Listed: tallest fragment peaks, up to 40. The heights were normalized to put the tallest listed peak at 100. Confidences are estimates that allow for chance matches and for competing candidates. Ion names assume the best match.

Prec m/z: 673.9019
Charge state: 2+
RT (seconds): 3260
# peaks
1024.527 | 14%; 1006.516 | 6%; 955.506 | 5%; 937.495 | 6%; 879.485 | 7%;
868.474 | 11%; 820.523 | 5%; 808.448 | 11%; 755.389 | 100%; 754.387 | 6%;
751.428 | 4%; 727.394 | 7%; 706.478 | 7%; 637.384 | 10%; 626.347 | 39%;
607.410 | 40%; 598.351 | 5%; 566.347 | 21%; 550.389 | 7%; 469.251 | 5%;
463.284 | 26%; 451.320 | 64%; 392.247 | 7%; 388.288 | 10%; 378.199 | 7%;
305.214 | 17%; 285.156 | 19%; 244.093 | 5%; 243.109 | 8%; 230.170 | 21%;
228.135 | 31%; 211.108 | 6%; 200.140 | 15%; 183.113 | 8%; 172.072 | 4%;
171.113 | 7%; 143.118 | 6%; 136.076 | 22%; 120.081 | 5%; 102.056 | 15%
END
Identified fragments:
y1 +K(tmtpro) 451.320
y2 +V 550.389
y3 +G 607.410
y4 +V 706.478
y5 +N 820.523
b2 +NL 228.135
b3 +G 285.156
b2-NH3 211.108
a2 200.140
immonium E 102.056
tag ion 305.214
Top candidate: NLGLENVGVK(tmtpro)
Estimated probability: 0.99
Could also be: none close
Mods: a TMTpro tag on K10
Chemical formula: C53[13C]7H104N14[15N]2O18
Error: +0.2 ppm
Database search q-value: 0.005

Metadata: This sample is of Arabidopsis thaliana origin. Experimental condition: material: seedlings; medium: MS solid medium. The protein sample was treated with trypsin for digestion. Note that the data were acquired on Q Exactive HF with HCD fragmentation.